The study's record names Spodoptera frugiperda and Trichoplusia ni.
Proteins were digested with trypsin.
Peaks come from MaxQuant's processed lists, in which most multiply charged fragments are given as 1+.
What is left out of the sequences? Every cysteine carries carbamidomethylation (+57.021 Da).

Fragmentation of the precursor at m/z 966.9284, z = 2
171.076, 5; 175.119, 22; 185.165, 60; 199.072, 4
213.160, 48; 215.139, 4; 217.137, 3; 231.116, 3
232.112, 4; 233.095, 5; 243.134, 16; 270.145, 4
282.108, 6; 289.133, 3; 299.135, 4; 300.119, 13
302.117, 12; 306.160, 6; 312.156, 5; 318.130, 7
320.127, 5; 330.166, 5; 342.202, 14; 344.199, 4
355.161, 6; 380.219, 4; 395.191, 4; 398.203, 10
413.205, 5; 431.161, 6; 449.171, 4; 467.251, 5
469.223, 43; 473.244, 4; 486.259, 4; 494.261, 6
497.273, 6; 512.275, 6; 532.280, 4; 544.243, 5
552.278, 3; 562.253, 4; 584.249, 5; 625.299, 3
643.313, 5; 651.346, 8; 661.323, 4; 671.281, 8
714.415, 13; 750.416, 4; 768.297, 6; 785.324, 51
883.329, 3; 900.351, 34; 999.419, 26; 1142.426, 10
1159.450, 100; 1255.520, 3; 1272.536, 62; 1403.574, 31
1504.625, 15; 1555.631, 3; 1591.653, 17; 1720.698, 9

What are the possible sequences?
1. VLESTMICVDNSDYMR (0.99)

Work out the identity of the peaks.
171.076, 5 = ?; 175.119, 22 = y1; 185.165, 60 = a2; 199.072, 4 = ?
213.160, 48 = b2; 215.139, 4 = internal-LE-28; 217.137, 3 = ?; 231.116, 3 = ?
232.112, 4 = ?; 233.095, 5 = internal-TM; 243.134, 16 = internal-LE; 270.145, 4 = ?
282.108, 6 = ?; 289.133, 3 = y2-17; 299.135, 4 = ?; 300.119, 13 = internal-EST-18
302.117, 12 = internal-STM-18; 306.160, 6 = y2; 312.156, 5 = internal-LES-18; 318.130, 7 = internal-EST
320.127, 5 = internal-STM; 330.166, 5 = internal-LES; 342.202, 14 = b3; 344.199, 4 = ?
355.161, 6 = ?; 380.219, 4 = ?; 395.191, 4 = ?; 398.203, 10 = ?
413.205, 5 = ?; 431.161, 6 = ?; 449.171, 4 = internal-ESTM; 467.251, 5 = ?
469.223, 43 = y3; 473.244, 4 = ?; 486.259, 4 = ?; 494.261, 6 = ?
497.273, 6 = ?; 512.275, 6 = b5-18; 532.280, 4 = ?; 544.243, 5 = ?
552.278, 3 = ?; 562.253, 4 = ?; 584.249, 5 = y4; 625.299, 3 = ?
643.313, 5 = b6-18; 651.346, 8 = ?; 661.323, 4 = b6; 671.281, 8 = y5
714.415, 13 = ?; 750.416, 4 = ?; 768.297, 6 = y6-17; 785.324, 51 = y6
883.329, 3 = y7-17; 900.351, 34 = y7; 999.419, 26 = y8; 1142.426, 10 = y9-17
1159.450, 100 = y9; 1255.520, 3 = ?; 1272.536, 62 = y10; 1403.574, 31 = y11
1504.625, 15 = y12; 1555.631, 3 = ?; 1591.653, 17 = y13; 1720.698, 9 = y14

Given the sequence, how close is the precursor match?
The theoretical m/z is 966.9286, which gives an error of -0.2 ppm.

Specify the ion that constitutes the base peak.
m/z 1159.450: y9, the last 9 residues (CVDNSDYMR), charge 1+.

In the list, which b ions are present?
b2, b3 and b6.